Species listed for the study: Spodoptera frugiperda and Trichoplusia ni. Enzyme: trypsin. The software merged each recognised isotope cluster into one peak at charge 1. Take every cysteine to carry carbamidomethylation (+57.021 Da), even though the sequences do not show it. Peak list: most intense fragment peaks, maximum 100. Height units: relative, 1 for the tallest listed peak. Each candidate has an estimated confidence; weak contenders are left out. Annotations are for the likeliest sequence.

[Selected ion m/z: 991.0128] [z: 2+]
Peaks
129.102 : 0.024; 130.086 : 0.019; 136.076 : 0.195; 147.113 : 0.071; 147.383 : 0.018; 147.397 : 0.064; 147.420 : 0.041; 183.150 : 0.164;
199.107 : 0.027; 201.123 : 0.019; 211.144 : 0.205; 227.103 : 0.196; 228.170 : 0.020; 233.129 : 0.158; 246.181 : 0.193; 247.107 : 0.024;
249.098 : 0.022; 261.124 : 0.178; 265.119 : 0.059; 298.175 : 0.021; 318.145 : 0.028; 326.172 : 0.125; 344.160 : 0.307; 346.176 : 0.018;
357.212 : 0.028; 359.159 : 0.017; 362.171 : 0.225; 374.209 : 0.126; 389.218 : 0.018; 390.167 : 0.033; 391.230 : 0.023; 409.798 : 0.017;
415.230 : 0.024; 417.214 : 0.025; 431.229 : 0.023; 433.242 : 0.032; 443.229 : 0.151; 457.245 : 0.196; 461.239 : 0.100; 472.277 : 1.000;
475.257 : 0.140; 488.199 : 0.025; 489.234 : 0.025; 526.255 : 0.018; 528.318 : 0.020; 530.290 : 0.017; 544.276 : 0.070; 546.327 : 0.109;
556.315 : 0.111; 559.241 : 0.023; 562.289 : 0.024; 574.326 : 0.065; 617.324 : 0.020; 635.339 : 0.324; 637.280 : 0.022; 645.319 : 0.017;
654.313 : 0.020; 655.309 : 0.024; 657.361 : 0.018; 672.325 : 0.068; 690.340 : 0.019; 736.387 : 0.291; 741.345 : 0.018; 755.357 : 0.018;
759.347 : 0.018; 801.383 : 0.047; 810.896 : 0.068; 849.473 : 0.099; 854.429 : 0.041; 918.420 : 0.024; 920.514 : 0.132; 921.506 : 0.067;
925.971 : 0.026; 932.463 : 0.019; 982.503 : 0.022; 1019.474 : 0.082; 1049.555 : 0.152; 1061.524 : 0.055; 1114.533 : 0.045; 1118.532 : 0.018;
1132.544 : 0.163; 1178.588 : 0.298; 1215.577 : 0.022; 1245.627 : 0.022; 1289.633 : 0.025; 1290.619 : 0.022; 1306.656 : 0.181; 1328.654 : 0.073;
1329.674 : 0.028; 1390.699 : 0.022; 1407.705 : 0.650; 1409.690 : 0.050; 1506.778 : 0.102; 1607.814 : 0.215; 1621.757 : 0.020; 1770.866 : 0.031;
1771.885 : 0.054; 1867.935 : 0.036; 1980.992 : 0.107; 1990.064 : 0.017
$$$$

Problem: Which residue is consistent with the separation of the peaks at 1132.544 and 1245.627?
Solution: The match is leucine or isoleucine (L/I): gap 113.083, residue mass 113.084.

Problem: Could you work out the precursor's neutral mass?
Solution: 1980.011 Da. Working: subtract the proton mass 1.00728 from the m/z, then multiply by 2.

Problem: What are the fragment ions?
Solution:
- y1 +K, 147.113
- y2 +V, 246.181
- y4 +PE, 472.277
- y5 +Y, 635.339
- y6 +T, 736.387
- y7 +L, 849.473
- y8 +A, 920.514
- y9 +E, 1049.555
- y10 +E, 1178.588
- y11 +Q, 1306.656
- y12 +T, 1407.705
- y13 +V, 1506.778
- y14 +T, 1607.814
- y15 +Y, 1770.866
- y16 +P, 1867.935
- b2 +LP, 211.144
- b3 +Y, 374.209
- b4 +T, 475.257
- b5 +V, 574.326
- b8 +TQE, 932.463
- b9 +E, 1061.524
- b10 +A, 1132.544
- b11 +L, 1245.627
- y1-H2O, 129.102
- y1-NH3, 130.086
- y2-H2O, 228.170
- y3-H2O, 357.212
- y5-H2O, 617.324
- y11-NH3, 1289.633
- y11-NH3²⁺, 645.319
- y12-NH3, 1390.699
- y16-NH3²⁺, 925.971
- b4-H2O, 457.245
- b5-H2O, 556.315
- b6-H2O, 657.361
- b10-H2O, 1114.533
- b12-H2O, 1328.654
- b12-NH3, 1329.674
- a2, 183.150
- a5, 546.327
- parent-NH3²⁺, 982.503
- internal PE-CO, 199.107
- internal TV, 201.123
- internal PE, 227.103
- internal PY-CO, 233.129
- internal YT-H2O, 247.107
- internal PY, 261.124
- internal YT, 265.119
- internal PEV, 326.172
- internal PYT-H2O, 344.160
- internal TQE, 359.159
- internal PYT, 362.171
- internal YPE, 390.167
- internal PYTV, 461.239
- internal TQEE, 488.199
- internal YPEV, 489.234
- internal PYTVT, 562.289
- Imm-Y, 136.076

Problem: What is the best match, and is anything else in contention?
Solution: LPYTVTQEEALTYPEVK
Conf.: very strong
Not ruled out: none in contention

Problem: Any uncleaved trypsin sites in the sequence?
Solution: None were missed.

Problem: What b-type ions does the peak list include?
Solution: b2, b3, b4, b5, b8, b9, b10 and b11.

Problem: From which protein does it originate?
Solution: Ras GTPase-activating-like protein IQGAP1 (LOC113496366, A0A7E5VSN3, Trichoplusia ni), residues 1104 to 1120.

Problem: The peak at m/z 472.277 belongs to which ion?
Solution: The peak at m/z 472.277 comes from y4, that is, the last 4 residues (PEVK), charge 1+.